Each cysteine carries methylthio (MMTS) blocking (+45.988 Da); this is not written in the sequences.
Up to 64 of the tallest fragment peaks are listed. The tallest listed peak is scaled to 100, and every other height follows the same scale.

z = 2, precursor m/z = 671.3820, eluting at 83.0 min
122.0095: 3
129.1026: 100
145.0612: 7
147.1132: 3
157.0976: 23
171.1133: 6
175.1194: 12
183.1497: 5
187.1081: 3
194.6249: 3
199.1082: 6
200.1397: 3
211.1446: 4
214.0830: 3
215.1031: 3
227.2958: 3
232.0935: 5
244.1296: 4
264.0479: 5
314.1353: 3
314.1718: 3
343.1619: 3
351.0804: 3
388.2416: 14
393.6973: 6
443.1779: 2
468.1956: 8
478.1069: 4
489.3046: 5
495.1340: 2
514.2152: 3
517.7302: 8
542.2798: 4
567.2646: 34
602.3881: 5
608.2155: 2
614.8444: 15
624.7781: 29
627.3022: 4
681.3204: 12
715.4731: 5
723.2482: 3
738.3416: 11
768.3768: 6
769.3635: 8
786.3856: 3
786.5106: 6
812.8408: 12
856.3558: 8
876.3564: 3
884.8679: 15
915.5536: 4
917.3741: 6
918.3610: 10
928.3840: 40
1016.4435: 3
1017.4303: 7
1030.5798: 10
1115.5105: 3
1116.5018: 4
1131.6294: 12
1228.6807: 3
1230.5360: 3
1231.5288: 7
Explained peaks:
| m/z | ion |
|---|---|
| 147.11 | y1 |
| 489.30 | y4 |
| 602.39 | y5 |
| 715.47 | y6 |
| 786.51 | y7 |
| 915.55 | y8 |
| 1030.58 | y9 |
| 1131.63 | y10 |
| 1228.68 | y11 |
| 614.84 | y11^2 |
| 211.14 | b2 |
| 627.30 | b6 |
| 129.10 | y1-H2O |
| 183.15 | a2 |
Candidate: LPTDEALLTQLK, fairly confident, 90%
Modifications: none
Theoretical neutral mass: 1340.7551 Da
Mass error: -4.2 ppm
Matched intensity: 32%
From protein: Eukaryotic translation initiation factor 5A-3 (ELF5A-3, Q9C505)
Protein's organism: Arabidopsis thaliana
Observed mass: 1340.749 Da
Stretches of unproven order: T9-L11

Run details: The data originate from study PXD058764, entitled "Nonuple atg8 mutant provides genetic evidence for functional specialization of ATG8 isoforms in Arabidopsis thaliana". Source organism: Arabidopsis thaliana. Experimental condition: strain: Col-0; material: seedlings, 7-day-old; extract: streptavidin pull-down of biotinylated proteins, on-bead trypsin digest. Protease: trypsin. Instrument used: Orbitrap Exploris 480. Fragmentation used: HCD.